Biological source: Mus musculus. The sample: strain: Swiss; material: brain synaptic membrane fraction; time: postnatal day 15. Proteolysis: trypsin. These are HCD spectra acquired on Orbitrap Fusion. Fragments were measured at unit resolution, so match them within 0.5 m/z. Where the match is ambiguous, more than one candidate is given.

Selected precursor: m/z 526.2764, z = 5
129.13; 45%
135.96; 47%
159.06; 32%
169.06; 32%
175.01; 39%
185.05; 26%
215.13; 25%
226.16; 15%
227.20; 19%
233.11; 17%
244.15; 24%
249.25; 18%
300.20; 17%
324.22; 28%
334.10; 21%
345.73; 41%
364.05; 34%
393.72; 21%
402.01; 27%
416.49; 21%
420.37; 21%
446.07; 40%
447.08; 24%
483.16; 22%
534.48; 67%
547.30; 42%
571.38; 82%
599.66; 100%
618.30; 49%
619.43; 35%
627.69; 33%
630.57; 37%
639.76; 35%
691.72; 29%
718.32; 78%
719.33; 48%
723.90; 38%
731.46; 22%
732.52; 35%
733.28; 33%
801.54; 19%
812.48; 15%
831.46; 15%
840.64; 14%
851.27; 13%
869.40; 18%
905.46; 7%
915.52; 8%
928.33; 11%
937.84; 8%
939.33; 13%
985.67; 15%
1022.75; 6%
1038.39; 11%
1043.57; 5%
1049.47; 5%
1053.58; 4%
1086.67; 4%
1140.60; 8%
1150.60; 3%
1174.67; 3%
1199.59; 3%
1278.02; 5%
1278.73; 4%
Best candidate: VSRVEFLPVHWHSALGGHATGVDR (99%)
Elemental formula: C118H179N37O32; Theoretical neutral mass: 2626.3517 Da; Precursor error: -2.3 ppm; Explained intensity: 48%; Bond coverage: 14 of 23; Observed mass: 2626.346 Da; Residues the ladder does not order: V1-E5, P8-V9, A14-L15, G17-H18, G21-D23
Marked peaks:
159.06: immonium W
169.06: b(2)-H2O
175.01: y(1)
416.49: b(7) 2+
446.07: y(4)
534.48: y(15) 3+
547.30: y(5)
571.38: b(5)
599.66: y(17) 3+
618.30: y(6)
639.76: y(13) 2+
718.32: b(6)
719.33: b(6) iso1
732.52: y(14) 2+
812.48: y(8)
831.46: b(7)
851.27: y(9)-H2O
869.40: y(9)
928.33: b(8) or b(17)-H2O 2+
1053.58: y(11)
1140.60: y(12)